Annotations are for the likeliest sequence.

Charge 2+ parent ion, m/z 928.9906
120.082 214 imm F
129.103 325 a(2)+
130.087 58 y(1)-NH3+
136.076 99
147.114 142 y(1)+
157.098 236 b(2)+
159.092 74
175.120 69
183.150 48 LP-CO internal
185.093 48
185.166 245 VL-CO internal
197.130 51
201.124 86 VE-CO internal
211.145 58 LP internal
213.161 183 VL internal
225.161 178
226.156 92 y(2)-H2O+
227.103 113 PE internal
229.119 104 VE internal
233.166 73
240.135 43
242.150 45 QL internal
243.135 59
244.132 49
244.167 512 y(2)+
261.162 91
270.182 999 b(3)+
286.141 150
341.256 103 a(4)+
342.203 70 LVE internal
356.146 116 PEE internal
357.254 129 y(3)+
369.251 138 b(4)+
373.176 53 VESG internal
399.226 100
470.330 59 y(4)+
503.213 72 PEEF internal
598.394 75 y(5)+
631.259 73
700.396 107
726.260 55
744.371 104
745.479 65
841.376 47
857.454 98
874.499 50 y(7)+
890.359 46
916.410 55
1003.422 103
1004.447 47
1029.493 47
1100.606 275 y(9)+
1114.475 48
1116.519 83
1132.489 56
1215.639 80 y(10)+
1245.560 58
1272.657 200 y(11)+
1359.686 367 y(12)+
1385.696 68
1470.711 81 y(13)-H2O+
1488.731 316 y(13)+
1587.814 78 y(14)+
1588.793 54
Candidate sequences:
* GVLVESGS[+27.9949]PEEFQLLPK 0.90
Mods: formylation on S8; Formula: C84H133N19O28; Monoisotopic mass: 1855.9567 Da; Mass error: +5.3 ppm; Cleavages seen: 13 of 16; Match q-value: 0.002

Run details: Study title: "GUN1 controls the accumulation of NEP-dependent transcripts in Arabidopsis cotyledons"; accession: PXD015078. Sample species: Arabidopsis thaliana. Experimental condition: strain: Col-0; genotype: wild type; material: seedlings (cotyledons); treatment: lincomycin; time: 6 days after sowing; extract: soluble protein fraction. The digest was prepared with trypsin. Instrument of acquisition: Q Exactive.